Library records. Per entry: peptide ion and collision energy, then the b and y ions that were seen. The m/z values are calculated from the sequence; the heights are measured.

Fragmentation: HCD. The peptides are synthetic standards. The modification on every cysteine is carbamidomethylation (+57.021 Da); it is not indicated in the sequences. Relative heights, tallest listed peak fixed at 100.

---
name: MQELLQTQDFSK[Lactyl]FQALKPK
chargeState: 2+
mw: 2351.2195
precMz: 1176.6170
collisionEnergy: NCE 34
mass: [147.1128, 244.1656, 260.1064, 372.2605, 389.1489, 502.2330, 1265.7252, 1380.7522, 1508.8108, 1609.8584]
RelativeIntensity: [20, 50, 68, 31, 100, 44, 18, 21, 19, 28]
annotation: ["y1", "y2", "b2", "y3", "b3", "b4", "y10", "y11", "y12", "y13"]

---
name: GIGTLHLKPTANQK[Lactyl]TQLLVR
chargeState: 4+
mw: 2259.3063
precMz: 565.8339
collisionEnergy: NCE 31
mass: [171.1128, 175.1190, 194.1394, 228.1343, 250.6814, 274.1874, 290.1661, 329.1819, 353.2170, 387.2714, 442.2660, 448.5929, 500.3555, 511.2912, 544.9738, 579.3250, 586.3433, 602.3458, 607.0231, 628.4141, 666.3751, 672.3857, 692.4090, 696.0721, 697.4075, 729.4617, 766.4332, 816.9570, 820.5040, 880.9863, 910.0311, 929.5778, 937.5283, 1045.6077, 1057.6365, 1089.6415, 1203.6844, 1331.7430]
RelativeIntensity: [39, 100, 1, 11, 1, 25, 4, 22, 1, 48, 5, 2, 81, 8, 5, 10, 2, 8, 5, 71, 52, 1, 27, 2, 2, 76, 11, 1, 8, 3, 9, 17, 3, 1, 4, 1, 1, 1]
annotation: ["b2", "y1", "y3²⁺", "b3", "y4²⁺", "y2", "b6²⁺", "b4", "y8³⁺", "y3", "b5", "y11³⁺", "y4", "b14³⁺", "b15³⁺", "b6", "y9²⁺", "b12²⁺", "y15³⁺", "y5", "b13²⁺", "y11²⁺", "b7", "b19³⁺", "y18³⁺", "y6", "b14²⁺", "b15²⁺", "b8", "b16²⁺", "y15²⁺", "y7", "b17²⁺", "y18²⁺", "y8", "b11", "b12", "b13"]

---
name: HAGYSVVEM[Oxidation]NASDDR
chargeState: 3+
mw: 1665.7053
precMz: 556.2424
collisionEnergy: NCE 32
mass: [175.1190, 209.1033, 215.0977, 266.1248, 290.1459, 405.1729, 422.2034, 492.2049, 516.2201, 563.2420, 615.2885, 677.2849, 714.3569, 824.3203, 843.3995]
RelativeIntensity: [100, 90, 2, 10, 19, 2, 14, 23, 8, 3, 5, 17, 19, 2, 11]
annotation: ["y1", "b2", "b4²⁺", "b3", "y2", "y3", "b8²⁺", "y4", "b5", "y5", "b6", "y6", "b7", "y7", "b8"]

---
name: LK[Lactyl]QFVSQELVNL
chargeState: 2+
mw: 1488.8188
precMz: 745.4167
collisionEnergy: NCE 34
mass: [132.1019, 246.1448, 314.2074, 345.2133, 388.2211, 442.2660, 516.7717, 589.3344, 688.4028, 775.4349, 1032.5360]
RelativeIntensity: [17, 100, 86, 16, 16, 70, 42, 92, 79, 16, 93]
annotation: ["y1", "y2", "b2", "y3", "b6²⁺", "b3", "b8²⁺", "b4", "b5", "b6", "b8"]

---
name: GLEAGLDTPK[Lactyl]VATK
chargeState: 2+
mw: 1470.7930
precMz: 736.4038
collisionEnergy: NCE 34
mass: [147.1128, 171.1128, 300.1554, 319.1976, 371.1925, 428.2140, 541.2980, 577.3086, 656.3250, 1044.5935, 1153.6100, 1172.6521]
RelativeIntensity: [71, 9, 42, 10, 17, 8, 7, 21, 9, 38, 4, 100]
annotation: ["y1", "b2", "b3", "y3", "b4", "b5", "b6", "b11²⁺", "b7", "y9", "b11", "y11"]

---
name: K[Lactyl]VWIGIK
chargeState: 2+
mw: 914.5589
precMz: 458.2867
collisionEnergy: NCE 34
mass: [147.1128, 260.1969, 300.1918, 317.2183, 430.3024, 486.2711, 599.3552, 616.3817, 656.3766, 715.4501]
RelativeIntensity: [75, 17, 31, 91, 40, 17, 8, 100, 13, 34]
annotation: ["y1", "y2", "b2", "y3", "y4", "b3", "b4", "y5", "b5", "y6"]